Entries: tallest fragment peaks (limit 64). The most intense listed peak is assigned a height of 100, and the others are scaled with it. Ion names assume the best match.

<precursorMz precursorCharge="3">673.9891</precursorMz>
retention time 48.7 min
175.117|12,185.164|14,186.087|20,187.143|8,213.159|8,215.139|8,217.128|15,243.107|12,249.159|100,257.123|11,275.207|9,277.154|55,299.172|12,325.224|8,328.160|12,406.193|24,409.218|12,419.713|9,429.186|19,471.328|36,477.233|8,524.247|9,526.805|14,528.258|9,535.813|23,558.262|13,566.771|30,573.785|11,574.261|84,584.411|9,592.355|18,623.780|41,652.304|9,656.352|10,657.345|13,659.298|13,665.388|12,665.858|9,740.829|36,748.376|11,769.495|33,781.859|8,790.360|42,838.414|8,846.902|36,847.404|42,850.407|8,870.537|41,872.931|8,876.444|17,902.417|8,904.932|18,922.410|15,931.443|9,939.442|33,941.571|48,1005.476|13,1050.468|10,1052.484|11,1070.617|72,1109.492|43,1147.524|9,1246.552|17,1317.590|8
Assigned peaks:
175.117 y1 +R
409.218 y3 +SF
524.247 y4 +D
652.304 y5 +Q
1109.492 y11
1246.552 y12 +H
623.780 y12^2+
1317.590 y13 +A
659.298 y13^2+
740.829 y14^2+ +Y
790.360 y15^2+ +V
846.902 y16^2+ +L
939.442 y18^2+ +GQ
328.160 b4
781.859 y15-NH3^2+
902.417 y17-NH3^2+
257.123 AGQ internal
299.172 GQL internal
429.186 YAHG internal
847.404 y16^2+ iso1
Interpretation: AAGQLVYAHGGGGTQQDSFR (prob. 99%)
Mods: none | Elemental formula: C86H130N28O29 | Error: -5.1 ppm | Bonds covered: 11 of 19 | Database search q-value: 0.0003 | Cleavage: one end was not made by the enzyme | Order not fixed by the main ion series: G3-Q4, G10-Q15, S18-F19

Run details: Sample: Cricetulus griseus. Conditions of this sample: strain: CHO-K1 (monoclonal antibody producing); material: cells; medium: SFM-II; treatment: temperature shift to 31 °C. The peptides come from proteins digested with trypsin. Instrument used: Orbitrap Eclipse. Fragmentation used: HCD.